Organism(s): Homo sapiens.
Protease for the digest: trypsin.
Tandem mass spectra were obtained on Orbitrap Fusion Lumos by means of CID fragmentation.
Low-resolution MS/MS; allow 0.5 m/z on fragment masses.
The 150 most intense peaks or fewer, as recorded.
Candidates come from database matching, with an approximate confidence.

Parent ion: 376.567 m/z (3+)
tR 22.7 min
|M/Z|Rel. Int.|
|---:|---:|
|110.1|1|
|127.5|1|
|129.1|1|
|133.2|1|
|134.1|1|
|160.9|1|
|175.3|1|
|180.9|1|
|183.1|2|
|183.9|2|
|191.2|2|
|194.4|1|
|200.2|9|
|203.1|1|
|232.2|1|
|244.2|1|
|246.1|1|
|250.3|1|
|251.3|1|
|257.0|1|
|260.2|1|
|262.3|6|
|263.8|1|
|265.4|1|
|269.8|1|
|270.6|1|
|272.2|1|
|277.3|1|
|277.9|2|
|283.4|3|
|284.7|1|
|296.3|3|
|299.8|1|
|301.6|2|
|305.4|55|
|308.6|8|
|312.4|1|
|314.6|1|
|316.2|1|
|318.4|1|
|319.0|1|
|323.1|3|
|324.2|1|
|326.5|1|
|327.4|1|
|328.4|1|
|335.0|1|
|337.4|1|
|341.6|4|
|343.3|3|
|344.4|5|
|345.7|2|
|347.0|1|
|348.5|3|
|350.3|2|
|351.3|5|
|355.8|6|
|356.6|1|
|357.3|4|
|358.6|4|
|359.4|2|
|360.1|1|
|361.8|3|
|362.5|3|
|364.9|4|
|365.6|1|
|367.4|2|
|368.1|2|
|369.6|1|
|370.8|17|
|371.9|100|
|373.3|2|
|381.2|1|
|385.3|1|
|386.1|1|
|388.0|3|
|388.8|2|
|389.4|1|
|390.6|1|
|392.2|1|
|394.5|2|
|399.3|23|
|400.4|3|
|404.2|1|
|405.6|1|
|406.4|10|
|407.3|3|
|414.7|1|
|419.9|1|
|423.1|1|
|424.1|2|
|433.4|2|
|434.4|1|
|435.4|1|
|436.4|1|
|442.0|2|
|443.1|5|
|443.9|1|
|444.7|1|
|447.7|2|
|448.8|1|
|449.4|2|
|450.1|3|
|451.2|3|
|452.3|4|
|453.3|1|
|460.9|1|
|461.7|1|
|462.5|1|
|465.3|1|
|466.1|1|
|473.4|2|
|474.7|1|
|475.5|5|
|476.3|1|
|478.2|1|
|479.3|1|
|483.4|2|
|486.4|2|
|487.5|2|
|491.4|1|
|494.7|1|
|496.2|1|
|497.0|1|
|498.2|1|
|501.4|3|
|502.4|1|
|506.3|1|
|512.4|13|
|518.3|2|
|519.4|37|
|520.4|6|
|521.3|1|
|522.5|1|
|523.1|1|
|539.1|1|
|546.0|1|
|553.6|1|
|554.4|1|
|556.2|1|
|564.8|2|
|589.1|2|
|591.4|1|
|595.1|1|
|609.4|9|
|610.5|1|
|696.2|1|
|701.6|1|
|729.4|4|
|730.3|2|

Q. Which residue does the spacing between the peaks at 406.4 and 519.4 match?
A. Gap: 113.0 | Match: leucine or isoleucine (L/I) | Residue mass: 113.1

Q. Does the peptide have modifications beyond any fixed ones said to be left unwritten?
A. Yes. Modification list: a TMTpro tag on the N-terminus.

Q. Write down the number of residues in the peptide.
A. It contains 7 residues.

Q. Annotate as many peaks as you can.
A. y2 +SR (262.3), y3 +H (399.3), y3²⁺ (200.2), y4 +L (512.4), y5 +P (609.4), y5²⁺ (305.4), y6²⁺ +L (361.8), b1 +[TMTpro]-T (406.4), b2 +L (519.4), b4 +PL (729.4), b2-H2O (501.4), precursor-H2O³⁺ (370.8), y3 13C (400.4), b1 13C (407.3), b2-H2O 13C (502.4), b2 13C (520.4), y5 13C (610.5), b4 13C (730.3)

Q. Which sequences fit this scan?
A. [TMTpro]-TLPLHSR
Assignment confidence: very high, 99%

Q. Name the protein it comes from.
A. Ubiquitin carboxyl-terminal hydrolase 54 (USP54, Q70EL1), residues 547 to 553.

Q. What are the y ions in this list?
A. y2, y3, y4, y5 and y6.

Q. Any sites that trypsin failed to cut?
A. There are none.

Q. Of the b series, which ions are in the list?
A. b1, b2 and b4.